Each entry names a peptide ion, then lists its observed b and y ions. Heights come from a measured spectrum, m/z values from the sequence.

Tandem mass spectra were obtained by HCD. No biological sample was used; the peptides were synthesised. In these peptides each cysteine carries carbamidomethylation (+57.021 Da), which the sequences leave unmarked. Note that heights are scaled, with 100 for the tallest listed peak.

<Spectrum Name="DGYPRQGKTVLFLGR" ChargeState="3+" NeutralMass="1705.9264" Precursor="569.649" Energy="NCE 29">
<masses>173.056 175.119 232.140 303.192 336.119 345.224 352.726 403.250 451.728 467.298 492.293 495.808 502.251 551.786 589.273 605.377 608.328 637.888 681.862 686.415 704.445 717.331 767.946 774.353 796.457 805.493 902.448 1003.496</masses>
<heights>6 8 11 3 14 25 2 1 4 2 91 1 46 15 3 100 5 3 1 91 31 2 6 5 2 27 20 2</heights>
<label>"b2" "y1" "y2" "y5++" "b3" "y3" "y6++" "y7++" "b8++" "y8++" "y4" "y9++" "b9++" "b10++" "b5" "y5" "b11++" "y11++" "b12++" "y12++" "y6" "b6" "y13++" "b7" "y14++" "y7" "b8" "b9"</label>
</Spectrum>

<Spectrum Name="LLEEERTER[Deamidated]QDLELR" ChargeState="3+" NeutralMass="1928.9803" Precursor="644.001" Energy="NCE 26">
<masses>175.119 227.175 288.203 356.218 387.211 417.246 485.261 500.751 530.330 579.293 645.357 658.849 700.836 723.371 773.415 787.892 821.900 852.413 908.955 1000.495</masses>
<heights>2 26 3 3 2 3 1 1 5 2 6 2 2 8 6 19 4 100 19 2</heights>
<label>"y1" "b2" "y2" "b3" "y6++" "y3" "b4" "b8++" "y4" "b9++" "y5" "y10++" "b11++" "y11++" "y6" "y12++" "b13++" "y13++" "y14++" "b8"</label>
</Spectrum>

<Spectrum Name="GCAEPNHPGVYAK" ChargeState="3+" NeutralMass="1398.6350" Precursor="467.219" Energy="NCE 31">
<masses>147.113 218.059 218.150 289.096 317.682 381.213 386.211 443.233 491.759 537.303 556.280 591.799 634.356 771.415 885.458 982.510</masses>
<heights>36 39 13 10 7 10 11 11 100 5 5 25 62 14 4 19</heights>
<label>"y1" "b2" "y2" "b3" "y6++" "y3" "y7++" "y8++" "y9++" "y5" "y10++" "y11++" "y6" "y7" "y8" "y9"</label>
</Spectrum>

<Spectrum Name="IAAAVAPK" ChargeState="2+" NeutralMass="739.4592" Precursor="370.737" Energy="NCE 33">
<masses>147.113 185.128 243.158 244.166 256.166 314.195 315.203 414.271 485.308 556.345 627.382</masses>
<heights>11 22 2 100 4 2 34 8 9 26 27</heights>
<label>"y1" "b2" "y5++" "y2" "b3" "y7++" "y3" "y4" "y5" "y6" "y7"</label>
</Spectrum>

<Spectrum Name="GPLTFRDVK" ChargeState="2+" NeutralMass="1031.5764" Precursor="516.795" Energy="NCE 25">
<masses>147.113 155.081 246.181 268.166 369.213 383.216 439.758 488.285 664.378 765.425 787.410 878.509 886.478</masses>
<heights>11 14 70 6 2 1 2 7 8 22 100 12 17</heights>
<label>"y1" "b2" "y2" "b3" "b4" "y6++" "y7++" "y8++" "y5" "y6" "b7" "y7" "b8"</label>
</Spectrum>

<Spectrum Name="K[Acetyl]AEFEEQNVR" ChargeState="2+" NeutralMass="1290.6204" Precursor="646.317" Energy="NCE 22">
<masses>175.119 242.150 274.187 371.193 388.230 516.289 518.261 525.746 645.331 647.304 774.374 776.346 904.405 921.442 1018.448 1050.485 1117.516 1121.522</masses>
<heights>7 42 5 27 7 9 7 6 16 7 19 4 4 36 3 100 4 14</heights>
<label>"y1" "b2" "y2" "b3" "y3" "y4" "b4" "y8++" "y5" "b5" "y6" "b6" "b7" "y7" "b8" "y8" "b9" "y9"</label>
</Spectrum>

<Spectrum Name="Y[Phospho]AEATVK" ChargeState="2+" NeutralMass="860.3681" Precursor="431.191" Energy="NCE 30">
<masses>147.113 246.181 315.074 347.229 418.266 515.154 547.309 618.346</masses>
<heights>100 49 50 33 57 14 91 94</heights>
<label>"y1" "y2" "b2" "y3" "y4" "b4" "y5" "y6"</label>
</Spectrum>

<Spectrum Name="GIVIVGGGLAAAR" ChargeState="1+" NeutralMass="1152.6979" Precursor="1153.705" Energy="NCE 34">
<masses>171.113 175.119 246.156 270.181 317.193 383.265 653.398 672.379 837.519</masses>
<heights>15 100 17 91 13 48 17 16 24</heights>
<label>"b2" "y1" "y2" "b3" "y3" "b4" "b8" "y8" "b10"</label>
</Spectrum>

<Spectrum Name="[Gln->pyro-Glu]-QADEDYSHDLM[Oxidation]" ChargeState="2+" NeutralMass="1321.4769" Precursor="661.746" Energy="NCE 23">
<masses>166.053 183.076 279.137 298.103 394.164 427.146 448.676 513.198 522.681 531.223 542.173 570.711 579.223 618.255 705.236 781.319 792.268 896.345 929.327 1025.388 1044.354 1140.415 1157.438</masses>
<heights>100 5 10 24 4 15 2 7 2 13 35 10 2 54 4 47 2 50 3 5 29 4 90</heights>
<label>"y1" "b2" "y2" "b3" "y3" "b4" "y7++" "y8++" "b9++" "y4" "b5" "y9++" "b10++" "y5" "b6" "y6" "b7" "y7" "b8" "y8" "b9" "y9" "b10"</label>
</Spectrum>